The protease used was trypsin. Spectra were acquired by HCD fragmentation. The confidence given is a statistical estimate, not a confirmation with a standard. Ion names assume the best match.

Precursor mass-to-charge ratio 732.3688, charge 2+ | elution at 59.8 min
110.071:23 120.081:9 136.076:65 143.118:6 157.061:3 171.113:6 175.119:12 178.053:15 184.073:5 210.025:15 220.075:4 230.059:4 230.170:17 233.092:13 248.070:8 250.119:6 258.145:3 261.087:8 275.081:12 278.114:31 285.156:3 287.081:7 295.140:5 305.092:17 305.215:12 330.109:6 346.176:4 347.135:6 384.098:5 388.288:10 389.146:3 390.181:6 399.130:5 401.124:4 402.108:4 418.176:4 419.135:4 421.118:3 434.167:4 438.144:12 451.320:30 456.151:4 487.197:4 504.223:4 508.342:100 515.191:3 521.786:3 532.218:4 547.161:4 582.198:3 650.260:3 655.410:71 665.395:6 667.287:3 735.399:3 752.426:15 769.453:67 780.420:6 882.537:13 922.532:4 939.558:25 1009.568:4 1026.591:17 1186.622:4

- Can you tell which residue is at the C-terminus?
  Residue: lysine (K).

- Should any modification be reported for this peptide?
  Yes, record carbamidomethylation on C3 and a TMTpro tag on K10.

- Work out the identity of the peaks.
  120.081  F immonium
136.076  Y immonium
143.118  GL-CO internal
171.113  GL internal
220.075  C(+57.02)S-CO internal
230.059  C(+57.02)S-H2O internal
248.070  C(+57.02)S internal
250.119  a2+
258.145  SGL internal
261.087  b2-NH3+
275.081  NC(+57.02) internal
278.114  b2+
285.156  GLN internal
287.081  C(+57.02)SG-H2O internal
305.092  C(+57.02)SG internal
305.215  whole tag
418.176  C(+57.02)SGL internal
419.135  NC(+57.02)SG internal
421.118  b3-NH3+
438.144  b3+
451.320  y1+
508.342  y2+
582.198  b5+
655.410  y3+
752.426  y4-NH3+
769.453  y4+
882.537  y5+
922.532  y6-NH3+
939.558  y6+
1009.568  y7-NH3+
1026.591  y7+
1186.622  y8+

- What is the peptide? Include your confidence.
  YNC(+57.02)SGLNFGK(+304.21)
Match probability: 99%

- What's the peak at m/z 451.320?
  m/z 451.320 is assigned as y1+, that is, the last residue (K), charge 1+.

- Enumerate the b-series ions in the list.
  b2, b3 and b5.

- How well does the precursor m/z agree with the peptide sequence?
  Error in ppm: +2.1 (calculated m/z 732.3672).